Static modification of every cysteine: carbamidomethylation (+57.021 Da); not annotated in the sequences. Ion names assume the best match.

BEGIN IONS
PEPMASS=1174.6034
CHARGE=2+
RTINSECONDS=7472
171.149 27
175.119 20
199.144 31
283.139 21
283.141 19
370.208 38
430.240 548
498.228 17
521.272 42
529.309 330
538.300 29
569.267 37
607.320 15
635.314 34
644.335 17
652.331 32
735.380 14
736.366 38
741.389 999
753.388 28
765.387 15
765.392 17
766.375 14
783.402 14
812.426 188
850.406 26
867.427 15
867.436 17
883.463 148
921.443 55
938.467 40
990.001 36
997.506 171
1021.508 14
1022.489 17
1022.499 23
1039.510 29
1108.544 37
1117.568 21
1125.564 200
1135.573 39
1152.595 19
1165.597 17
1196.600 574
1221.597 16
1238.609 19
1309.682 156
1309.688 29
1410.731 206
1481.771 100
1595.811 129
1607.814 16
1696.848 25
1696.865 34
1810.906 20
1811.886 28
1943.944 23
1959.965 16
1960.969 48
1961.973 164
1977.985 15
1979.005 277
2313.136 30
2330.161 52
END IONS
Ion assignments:
y1+ +R 175.119
y4+ +PAS 430.240
y5+ +V 529.309
y6+ +D 644.335
y7+ +P 741.389
y8+ +A 812.426
y9+ +A 883.463
y10+ +N 997.506
y11+ +Q 1125.564
y12+ +A 1196.600
y13+ +I 1309.688
y14+ +T 1410.731
y15+ +A 1481.771
y16+ +N 1595.811
y17+ +T 1696.865
y18+ +N 1810.906
y20+ +PA 1979.005
y20++ 990.001
b2+ +VV 199.144
b4+ +GN 370.208
b6+ +PA 538.300
b8+ +NT 753.388
b9+ +N 867.436
b10+ +A 938.467
b11+ +T 1039.510
b12+ +I 1152.595
b17+ 1607.814
y11-NH3+ 1108.544
y20-H2O+ 1960.969
y20-NH3+ 1961.973
b6-NH3+ 521.272
b7-NH3+ 635.314
b8-H2O+ 735.380
b8-NH3+ 736.366
b9-NH3+ 850.406
b10-NH3+ 921.443
b11-H2O+ 1021.508
b11-NH3+ 1022.489
b12-NH3+ 1135.573
a2+ 171.149
p-H2O++ 1165.597
int(NPA) 283.139
int(PANTN) 498.228
int(PANTNA) 569.267
Assignment: VVGNPANTNATIAQNAAPDVPASR - almost certain, 99%
Modifications: none; Elemental formula: C98H162N32O35; Monoisotopic mass: 2347.1880 Da; Bond coverage: 18 of 23

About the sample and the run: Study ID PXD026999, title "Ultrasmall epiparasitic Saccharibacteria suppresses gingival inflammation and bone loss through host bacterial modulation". The sample derives from Schaalia odontolytica. Cells grown 24 h in BHI; SDS boiling, freeze-thaw and washes to purify cell walls; mutanolysin release of cell wall proteins; FASP trypsin digestion; C18 cleanup; nanoLC-MS/MS on Orbitrap Fusion. The sample was digested using trypsin. Measured on Orbitrap Fusion.